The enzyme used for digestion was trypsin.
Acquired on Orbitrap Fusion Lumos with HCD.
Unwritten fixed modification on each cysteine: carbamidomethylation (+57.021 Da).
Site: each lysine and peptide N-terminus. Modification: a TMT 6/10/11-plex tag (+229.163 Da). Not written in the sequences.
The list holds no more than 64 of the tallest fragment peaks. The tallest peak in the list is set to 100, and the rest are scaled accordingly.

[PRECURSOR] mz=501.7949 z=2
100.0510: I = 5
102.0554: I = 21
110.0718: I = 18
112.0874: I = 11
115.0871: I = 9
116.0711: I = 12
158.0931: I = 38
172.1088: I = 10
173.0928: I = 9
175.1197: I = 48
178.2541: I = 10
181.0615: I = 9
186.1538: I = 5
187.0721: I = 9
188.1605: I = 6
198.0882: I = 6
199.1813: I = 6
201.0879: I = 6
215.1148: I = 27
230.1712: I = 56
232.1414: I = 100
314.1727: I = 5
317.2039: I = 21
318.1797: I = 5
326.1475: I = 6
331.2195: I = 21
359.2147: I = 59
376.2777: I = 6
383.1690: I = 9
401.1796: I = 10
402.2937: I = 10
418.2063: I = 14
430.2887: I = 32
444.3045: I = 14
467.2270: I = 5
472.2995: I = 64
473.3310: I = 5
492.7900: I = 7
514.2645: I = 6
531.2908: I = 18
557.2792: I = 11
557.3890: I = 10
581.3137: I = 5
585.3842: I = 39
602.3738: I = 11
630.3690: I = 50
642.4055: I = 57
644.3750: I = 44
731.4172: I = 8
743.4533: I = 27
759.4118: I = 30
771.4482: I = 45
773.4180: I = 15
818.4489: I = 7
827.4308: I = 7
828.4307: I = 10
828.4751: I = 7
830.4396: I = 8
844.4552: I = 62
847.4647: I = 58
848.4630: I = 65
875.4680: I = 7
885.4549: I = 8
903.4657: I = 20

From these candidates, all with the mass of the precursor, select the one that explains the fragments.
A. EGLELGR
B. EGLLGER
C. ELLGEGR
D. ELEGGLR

Option C. b and y ions that find a matching peak: 6 for A, 5 for B, 11 for C and 6 for D.

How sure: secure, 99%
What each peak is:
102.0554 → imm E
112.0874 → imm R-NH3
158.0931 → y1-NH3
175.1197 → y1
187.0721 → internal GE
215.1148 → y2-NH3
230.1712 → tag ion
232.1414 → y2
331.2195 → a1
359.2147 → b1
401.1796 → y4-NH3
418.2063 → y4
444.3045 → a2
472.2995 → b2
492.7900 → parent-H2O^2+
514.2645 → y5-NH3
531.2908 → y5
557.3890 → a3
585.3842 → b3
642.4055 → b4
644.3750 → y6
743.4533 → a5
771.4482 → b5
828.4751 → b6